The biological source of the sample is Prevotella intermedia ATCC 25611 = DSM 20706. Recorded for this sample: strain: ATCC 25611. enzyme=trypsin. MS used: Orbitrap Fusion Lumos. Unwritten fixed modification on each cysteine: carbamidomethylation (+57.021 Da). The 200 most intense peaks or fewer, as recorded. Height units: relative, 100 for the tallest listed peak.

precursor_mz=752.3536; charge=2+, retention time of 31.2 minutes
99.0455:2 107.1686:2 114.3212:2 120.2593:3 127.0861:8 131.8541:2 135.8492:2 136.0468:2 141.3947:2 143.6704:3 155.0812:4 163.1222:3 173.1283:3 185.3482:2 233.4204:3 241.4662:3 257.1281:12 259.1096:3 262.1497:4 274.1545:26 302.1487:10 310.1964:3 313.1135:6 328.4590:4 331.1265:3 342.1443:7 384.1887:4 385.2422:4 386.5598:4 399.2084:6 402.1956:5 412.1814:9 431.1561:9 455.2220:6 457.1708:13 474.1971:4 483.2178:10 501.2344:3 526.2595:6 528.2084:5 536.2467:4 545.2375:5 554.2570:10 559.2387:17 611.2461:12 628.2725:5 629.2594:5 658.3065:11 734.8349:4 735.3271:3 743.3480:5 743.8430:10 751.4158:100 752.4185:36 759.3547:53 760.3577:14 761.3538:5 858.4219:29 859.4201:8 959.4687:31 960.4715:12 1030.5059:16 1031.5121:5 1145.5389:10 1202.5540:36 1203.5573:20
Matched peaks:
262.15,y2 +SR
399.21,y3 +H
559.24,y4 +C
658.31,y5 +V
759.35,y6 +T
858.42,y7 +V
959.47,y8 +T
1030.51,y9 +A
1145.54,y10 +D
1202.55,y11 +G
155.08,b1 +(+26)-Q
302.15,b2 +F
474.20,b4 +GD
545.24,b5 +A
342.14,b3-NH3
457.17,b4-NH3
528.21,b5-NH3
628.27,b6-H2O
629.26,b6-NH3
127.09,a1
274.15,a2
743.35,prec-H2O++
743.84,prec-NH3++
760.36,y6 13C
859.42,y7 13C
960.47,y8 13C
1031.51,y9 13C
1203.56,y11 13C
ID: (+26)-QFGDATVTVCHSR
Reliability: favoured
Precursor neutral mass: 1502.693 Da